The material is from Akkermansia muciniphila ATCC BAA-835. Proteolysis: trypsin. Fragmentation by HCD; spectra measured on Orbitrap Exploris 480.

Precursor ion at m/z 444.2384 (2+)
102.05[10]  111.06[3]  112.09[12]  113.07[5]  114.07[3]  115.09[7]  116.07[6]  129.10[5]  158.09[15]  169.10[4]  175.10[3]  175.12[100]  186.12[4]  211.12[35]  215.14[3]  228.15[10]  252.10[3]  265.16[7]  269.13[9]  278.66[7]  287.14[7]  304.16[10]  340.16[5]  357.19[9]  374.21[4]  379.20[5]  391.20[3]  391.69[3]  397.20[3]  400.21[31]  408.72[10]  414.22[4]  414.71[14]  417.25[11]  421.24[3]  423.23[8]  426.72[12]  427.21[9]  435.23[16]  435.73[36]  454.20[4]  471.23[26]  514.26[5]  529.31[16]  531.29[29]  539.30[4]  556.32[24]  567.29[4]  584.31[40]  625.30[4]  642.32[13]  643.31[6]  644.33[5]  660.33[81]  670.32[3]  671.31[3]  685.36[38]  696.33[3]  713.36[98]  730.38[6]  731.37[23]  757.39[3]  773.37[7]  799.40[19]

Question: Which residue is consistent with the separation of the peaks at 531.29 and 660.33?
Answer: For a gap of 129.04, the match is glutamate (E), with residue mass 129.04.

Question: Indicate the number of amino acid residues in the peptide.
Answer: Length: 7 residues.

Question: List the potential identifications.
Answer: ARENLER, probability 0.99

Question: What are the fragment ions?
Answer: 102.05 -> immonium E; 112.09 -> immonium R-NH3; 158.09 -> y1-NH3+; 175.12 -> y1+; 211.12 -> b2-NH3+; 228.15 -> b2+; 287.14 -> y2-NH3+; 304.16 -> y2+; 340.16 -> b3-NH3+; 357.19 -> b3+; 400.21 -> y6-NH3++; 408.72 -> y6++; 417.25 -> y3+; 435.23 -> precursor-H2O++; 435.73 -> precursor-NH3++; 454.20 -> b4-NH3+; 471.23 -> b4+; 514.26 -> y4-NH3+; 531.29 -> y4+; 556.32 -> a5+; 567.29 -> b5-NH3+; 584.31 -> b5+; 642.32 -> y5-H2O+; 643.31 -> y5-NH3+; 660.33 -> y5+; 685.36 -> a6+; 696.33 -> b6-NH3+; 713.36 -> b6+; 799.40 -> y6-NH3+

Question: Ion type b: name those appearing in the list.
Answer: b2, b3, b4, b5 and b6.

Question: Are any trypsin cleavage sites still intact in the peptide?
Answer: 1: after R2.

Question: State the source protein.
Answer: DUF1015 domain-containing protein (Amuc_0704, B2UQ06), residues 68 to 74.